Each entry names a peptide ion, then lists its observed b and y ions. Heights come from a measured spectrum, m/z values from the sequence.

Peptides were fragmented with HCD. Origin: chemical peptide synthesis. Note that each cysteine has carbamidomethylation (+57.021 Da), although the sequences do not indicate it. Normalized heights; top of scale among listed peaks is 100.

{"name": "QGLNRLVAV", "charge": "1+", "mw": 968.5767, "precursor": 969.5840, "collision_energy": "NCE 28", "peaks": [[852.505, 100.0, "b8"], [781.468, 34.5, "b7"], [682.399, 24.4, "b6"], [671.420, 19.8, "y6"], [569.315, 91.2, "b5"]]}

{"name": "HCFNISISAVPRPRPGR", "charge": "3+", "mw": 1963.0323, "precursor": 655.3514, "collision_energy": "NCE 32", "peaks": [[1129.546, 1.1, "b10"], [913.994, 95.6, "y16++"], [895.468, 2.8, "b16++"], [835.501, 1.6, "y7"], [833.979, 100.0, "y15++"], [760.444, 30.5, "y14++"], [759.324, 1.0, "b6"], [703.423, 15.1, "y13++"], [672.292, 4.9, "b5"], [646.881, 24.6, "y12++"], [582.347, 3.4, "y5"], [559.208, 5.5, "b4"], [546.823, 5.3, "y10++"], [503.307, 2.0, "y9++"], [445.165, 5.8, "b3"], [418.254, 3.3, "y7++"], [329.193, 5.1, "y3"], [298.097, 59.5, "b2"], [280.108, 6.9, "b4++"], [175.119, 6.0, "y1"]]}

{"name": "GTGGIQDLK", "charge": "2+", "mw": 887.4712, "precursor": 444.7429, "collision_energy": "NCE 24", "peaks": [[742.373, 1.4, "b8"], [730.409, 100.0, "y7"], [673.388, 14.6, "y6"], [629.289, 2.5, "b7"], [616.366, 8.1, "y5"], [514.262, 1.0, "b6"], [503.282, 30.5, "y4"], [416.232, 17.4, "y8++"], [386.203, 4.2, "b5"], [375.224, 10.6, "y3"], [365.708, 16.3, "y7++"], [337.198, 1.3, "y6++"], [308.687, 3.2, "y5++"], [273.119, 5.5, "b4"], [260.197, 20.1, "y2"], [252.145, 0.2, "y4++"], [216.098, 1.0, "b3"], [159.076, 47.1, "b2"], [147.113, 10.2, "y1"]]}